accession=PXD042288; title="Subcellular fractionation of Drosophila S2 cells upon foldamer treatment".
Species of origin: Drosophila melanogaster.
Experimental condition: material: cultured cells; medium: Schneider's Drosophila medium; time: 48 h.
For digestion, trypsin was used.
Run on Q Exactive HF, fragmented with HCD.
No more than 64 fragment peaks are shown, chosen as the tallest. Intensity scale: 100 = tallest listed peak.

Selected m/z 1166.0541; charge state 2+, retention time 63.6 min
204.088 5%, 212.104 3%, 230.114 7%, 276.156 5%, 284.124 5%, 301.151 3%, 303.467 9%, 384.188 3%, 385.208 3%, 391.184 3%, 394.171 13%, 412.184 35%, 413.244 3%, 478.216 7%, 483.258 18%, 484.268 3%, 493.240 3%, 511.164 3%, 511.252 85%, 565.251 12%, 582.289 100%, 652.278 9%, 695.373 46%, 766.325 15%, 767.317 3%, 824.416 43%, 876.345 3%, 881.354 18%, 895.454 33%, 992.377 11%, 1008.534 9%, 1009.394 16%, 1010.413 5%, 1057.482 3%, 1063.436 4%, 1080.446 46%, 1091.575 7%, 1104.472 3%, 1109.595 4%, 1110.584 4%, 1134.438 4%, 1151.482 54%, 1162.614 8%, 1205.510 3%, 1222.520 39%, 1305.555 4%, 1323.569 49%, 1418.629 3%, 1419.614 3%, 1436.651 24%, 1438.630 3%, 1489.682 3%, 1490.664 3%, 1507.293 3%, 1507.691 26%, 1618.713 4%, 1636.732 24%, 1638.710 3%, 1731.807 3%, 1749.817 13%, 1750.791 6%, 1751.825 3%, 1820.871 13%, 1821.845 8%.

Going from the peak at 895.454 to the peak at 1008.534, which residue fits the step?
That is a gap of 113.080, so it matches leucine or isoleucine (L/I) (residue mass 113.084).

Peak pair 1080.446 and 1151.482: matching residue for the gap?
With a residue mass of 71.037, alanine (A) matches the gap of 71.036.

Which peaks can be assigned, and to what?
y2 +EK = 276.156, y3 +D = 391.184, y4 +S = 478.216, y5 +S = 565.251, y6 +S = 652.278, y7 +N = 766.325, y8 +D = 881.354, y10 +AQ = 1080.446, y11 +A = 1151.482, y12 +A = 1222.520, y13 +T = 1323.569, y14 +L = 1436.651, y15 +A = 1507.691, y16 +E = 1636.732, y17 +L = 1749.817, b3 +(pyro)-QAT = 284.124, b4 +Q = 412.184, b5 +V = 511.252, b6 +A = 582.289, b7 +L = 695.373, b8 +E = 824.416, b9 +A = 895.454, b10 +L = 1008.534, b11 +T = 1109.595, y9-NH3 = 992.377, y13-H2O = 1305.555, y14-H2O = 1418.629, y14-NH3 = 1419.614, y15-H2O = 1489.682, y15-NH3 = 1490.664, y16-H2O = 1618.713, y17-H2O = 1731.807, b4-H2O = 394.171, b5-H2O = 493.240, b11-H2O = 1091.575, b12-H2O = 1162.614, a4 = 384.188, a5 = 483.258, internal TQ-H2O = 212.104, internal TQ = 230.114, internal ATQ = 301.151, internal ALEA = 385.208, internal VALE = 413.244

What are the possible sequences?
(pyro)-QATQVALEALTAAAQDNSSSDEK (0.99)

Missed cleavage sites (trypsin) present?
Missed cleavages: none.

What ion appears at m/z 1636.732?
Assignment for m/z 1636.732: y16, i.e. the last 16 residues (EALTAAAQDNSSSDEK), charge 1+.

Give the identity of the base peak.
The peak at m/z 582.289 is assigned to b6, which represents the first 6 residues (QATQVA), charge 1+.

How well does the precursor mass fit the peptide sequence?
+2.7 ppm, based on a calculated m/z of 1166.0510.